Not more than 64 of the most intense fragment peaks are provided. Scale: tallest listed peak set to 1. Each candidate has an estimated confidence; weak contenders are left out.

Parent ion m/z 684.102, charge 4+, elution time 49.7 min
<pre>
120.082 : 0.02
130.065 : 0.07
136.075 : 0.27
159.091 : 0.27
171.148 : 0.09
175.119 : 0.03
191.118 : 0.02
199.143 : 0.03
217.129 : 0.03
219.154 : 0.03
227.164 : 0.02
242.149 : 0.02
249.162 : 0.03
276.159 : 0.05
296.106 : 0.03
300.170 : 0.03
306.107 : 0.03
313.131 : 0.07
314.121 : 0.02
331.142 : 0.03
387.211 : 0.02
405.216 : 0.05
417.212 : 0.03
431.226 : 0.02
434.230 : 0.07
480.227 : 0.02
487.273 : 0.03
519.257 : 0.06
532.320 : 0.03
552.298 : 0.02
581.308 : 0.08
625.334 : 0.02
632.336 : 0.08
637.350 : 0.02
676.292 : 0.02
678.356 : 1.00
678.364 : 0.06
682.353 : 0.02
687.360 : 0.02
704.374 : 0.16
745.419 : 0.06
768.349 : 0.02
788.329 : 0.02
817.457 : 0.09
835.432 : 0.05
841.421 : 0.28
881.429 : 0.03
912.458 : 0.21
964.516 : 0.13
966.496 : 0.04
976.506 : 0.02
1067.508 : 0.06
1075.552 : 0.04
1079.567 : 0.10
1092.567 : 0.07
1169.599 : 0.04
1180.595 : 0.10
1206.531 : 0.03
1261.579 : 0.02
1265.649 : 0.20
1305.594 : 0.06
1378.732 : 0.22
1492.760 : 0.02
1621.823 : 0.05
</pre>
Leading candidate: VVNTNAVHMLWIWGSLAYPFTSAR
Match probability: 99%
Modifications: none
Elemental formula: C128H189N33O32S
Calculated monoisotopic mass: 2732.3897 Da
Matched intensity: 65%
Cleavages seen: 14 of 23
Fragment annotation: y1 +R 175.119 | y4 +TSA 434.230 | y5 +F 581.308 | y6 +P 678.356 | y7 +Y 841.421 | y8 +A 912.458 | y11 +GSL 1169.599 | b2 +VV 199.143 | b8 835.432 | b9 +M 966.496 | b10 +L 1079.567 | b11 +W 1265.649 | b12 +I 1378.732 | b14 +WG 1621.823 | y4-17 417.212 | a2 171.148 | int. LW 300.170 | int. WGS-18 313.131 | int. WGS 331.142 | imm. F 120.082 | imm. Y 136.075 | imm. W 159.091

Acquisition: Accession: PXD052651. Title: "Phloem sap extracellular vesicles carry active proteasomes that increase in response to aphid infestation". Origin (species): Cucumis melo var. momordica. The study characterises the proteome of extracellular vesicles isolated from melon phloem sap and asks how it changes in response to aphid infestation. Vesicle samples from aphid-infested and non-infested plants were analysed; each run holds two pooled samples, with two runs per condition. The digest was prepared with trypsin. Mass spectrometer used: TripleTOF 5600.